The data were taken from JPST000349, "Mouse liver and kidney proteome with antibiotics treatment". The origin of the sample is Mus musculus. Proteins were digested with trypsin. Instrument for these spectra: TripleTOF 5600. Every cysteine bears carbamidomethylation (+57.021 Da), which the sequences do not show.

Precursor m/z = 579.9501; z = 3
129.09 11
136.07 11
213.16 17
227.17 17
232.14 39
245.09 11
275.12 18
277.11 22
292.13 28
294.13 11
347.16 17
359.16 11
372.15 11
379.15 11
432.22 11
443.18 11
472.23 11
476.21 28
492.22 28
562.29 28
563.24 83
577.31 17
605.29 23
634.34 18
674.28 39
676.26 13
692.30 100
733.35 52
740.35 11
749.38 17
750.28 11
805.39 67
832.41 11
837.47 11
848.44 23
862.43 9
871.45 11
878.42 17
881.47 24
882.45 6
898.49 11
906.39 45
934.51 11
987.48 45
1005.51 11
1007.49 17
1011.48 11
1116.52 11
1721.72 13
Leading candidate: AEYQLQVTLESEDGR - very high, 99%
Formula: C73H116N20O29; Theoretical neutral mass: 1736.8217 Da; Intensity explained: 45%; Source protein: Cadherin-16 (Cdh16, O88338); Observed mass: 1736.828 Da
Fragment annotation: 136.07: Imm-Y, 232.14: y2, 347.16: y3, 476.21: y4, 492.22: b4, 563.24: y5, 605.29: b5, 674.28: y6-H2O, 692.30: y6, 733.35: b6, 832.41: b7, 987.48: y9-H2O, 1116.52: y10-NH3